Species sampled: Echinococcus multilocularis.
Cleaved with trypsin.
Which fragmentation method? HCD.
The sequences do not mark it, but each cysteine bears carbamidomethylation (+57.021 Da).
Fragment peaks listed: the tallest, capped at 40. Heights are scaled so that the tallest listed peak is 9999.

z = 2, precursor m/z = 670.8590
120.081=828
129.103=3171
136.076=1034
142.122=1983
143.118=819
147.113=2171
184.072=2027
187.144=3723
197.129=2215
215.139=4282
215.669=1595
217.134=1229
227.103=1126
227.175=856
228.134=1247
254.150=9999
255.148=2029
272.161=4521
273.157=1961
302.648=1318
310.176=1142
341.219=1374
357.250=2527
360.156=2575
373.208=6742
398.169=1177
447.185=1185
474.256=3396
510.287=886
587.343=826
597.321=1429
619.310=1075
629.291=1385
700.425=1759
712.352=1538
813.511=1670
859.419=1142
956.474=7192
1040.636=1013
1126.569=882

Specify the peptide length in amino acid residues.
A total of 12 residues.

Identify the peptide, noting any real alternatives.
{"ITGLPFDSSLYK": 0.99}

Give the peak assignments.
120.081: immonium F, 129.103: y1-H2O+, 136.076: immonium Y, 147.113: y1+, 187.144: a2+, 197.129: b2-H2O+, 215.139: b2+, 254.150: b3-H2O+, 272.161: b3+, 310.176: y2+, 360.156: int(PFD), 447.185: int(PFDS), 510.287: y4+, 597.321: y5+, 712.352: y6+, 859.419: y7+, 956.474: y8+, 1126.569: y10+
Probable second peptide in the scan: GSGVNLLLITPEK (2+, m/z 670.89): 373.208: y3+, 474.256: y4+, 587.343: y5+, 700.425: y6+, 813.511: y7+, 1040.636: y9+